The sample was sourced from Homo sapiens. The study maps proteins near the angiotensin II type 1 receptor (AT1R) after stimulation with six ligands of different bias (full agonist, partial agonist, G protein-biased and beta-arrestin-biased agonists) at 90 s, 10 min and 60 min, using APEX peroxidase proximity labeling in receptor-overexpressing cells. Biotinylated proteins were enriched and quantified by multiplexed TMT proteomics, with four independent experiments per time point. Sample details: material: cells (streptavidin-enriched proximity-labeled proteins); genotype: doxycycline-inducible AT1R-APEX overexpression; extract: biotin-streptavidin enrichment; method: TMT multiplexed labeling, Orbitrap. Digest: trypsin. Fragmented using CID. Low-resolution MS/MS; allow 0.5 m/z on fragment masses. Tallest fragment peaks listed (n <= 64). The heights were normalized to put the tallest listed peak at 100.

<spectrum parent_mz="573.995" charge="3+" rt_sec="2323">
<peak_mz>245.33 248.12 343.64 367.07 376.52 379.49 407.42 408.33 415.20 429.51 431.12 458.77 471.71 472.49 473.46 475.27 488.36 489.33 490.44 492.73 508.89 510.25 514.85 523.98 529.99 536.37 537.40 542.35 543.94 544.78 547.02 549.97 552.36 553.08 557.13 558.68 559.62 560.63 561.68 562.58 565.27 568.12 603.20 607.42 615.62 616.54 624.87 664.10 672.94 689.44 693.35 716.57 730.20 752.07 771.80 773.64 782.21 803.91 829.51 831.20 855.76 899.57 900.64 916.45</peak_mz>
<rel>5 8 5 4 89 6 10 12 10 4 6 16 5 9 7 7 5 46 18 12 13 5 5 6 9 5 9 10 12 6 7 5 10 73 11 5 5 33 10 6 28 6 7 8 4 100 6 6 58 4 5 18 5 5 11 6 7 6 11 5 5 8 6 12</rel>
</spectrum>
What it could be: {"[TMT6plex]-QNMILSDEAIK[TMT6plex]": "99%"}
Chemical formula: C69[13C]8H132N16[15N]2O23S | Explained intensity: 50% | From protein: Transport and Golgi organization protein 1 homolog (MIA3, Q5JRA6) | Residues: 1254-1264
Marked peaks: y1 376.52, b5 2+ 415.20, b6 2+ 458.77, b2 or y2-NH3 472.49, y2 489.33, y2 13C 490.44, y3 560.63, y3 13C 561.68, b9-H2O 2+ 607.42, b9 2+ 616.54, b10 2+ 672.94, y4 689.44, b4 716.57, b5 829.51